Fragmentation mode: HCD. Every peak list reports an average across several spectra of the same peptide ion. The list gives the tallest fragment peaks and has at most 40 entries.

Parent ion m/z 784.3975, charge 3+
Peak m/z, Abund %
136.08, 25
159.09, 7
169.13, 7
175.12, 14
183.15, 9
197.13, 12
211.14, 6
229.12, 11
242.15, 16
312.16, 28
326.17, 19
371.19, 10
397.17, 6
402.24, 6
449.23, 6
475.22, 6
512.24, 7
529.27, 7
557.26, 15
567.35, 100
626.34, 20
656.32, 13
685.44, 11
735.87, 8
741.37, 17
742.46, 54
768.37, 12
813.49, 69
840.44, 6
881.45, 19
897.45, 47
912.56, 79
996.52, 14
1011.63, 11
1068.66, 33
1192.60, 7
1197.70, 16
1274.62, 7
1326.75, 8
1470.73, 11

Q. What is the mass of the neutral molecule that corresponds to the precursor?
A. 2350.171 Da [(m/z − 1.00728) × 3].

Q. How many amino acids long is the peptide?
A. Its length is 21 residues.

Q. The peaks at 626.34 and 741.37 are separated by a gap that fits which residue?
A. The gap is 115.03, which matches aspartate (D), residue mass 115.03.

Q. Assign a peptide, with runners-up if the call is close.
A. PLDWQQLPVDYVGVDSHAGVR
P(correct): 0.99
Could also be: -

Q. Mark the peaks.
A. 175.12 = y1; 402.24 = y4; 626.34 = y6; 741.37 = y7; 371.19 = y7 2+; 840.44 = y8; 897.45 = y9; 449.23 = y9 2+; 996.52 = y10; 1274.62 = y12; 1470.73 = y14; 735.87 = y14 2+; 211.14 = b2; 326.17 = b3; 512.24 = b4; 768.37 = b6; 881.45 = b7; 1192.60 = b10; 183.15 = a2; 312.16 = internal-PVD; 475.22 = internal-PVDY; 136.08 = imm Y; 159.09 = imm W

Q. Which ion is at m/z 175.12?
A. That peak, m/z 175.12, is y1: the last residue (R), charge 1+.

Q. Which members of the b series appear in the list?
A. b2, b3, b4, b6, b7 and b10.

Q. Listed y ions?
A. y1, y4, y6, y7, y8, y9, y10, y12 and y14.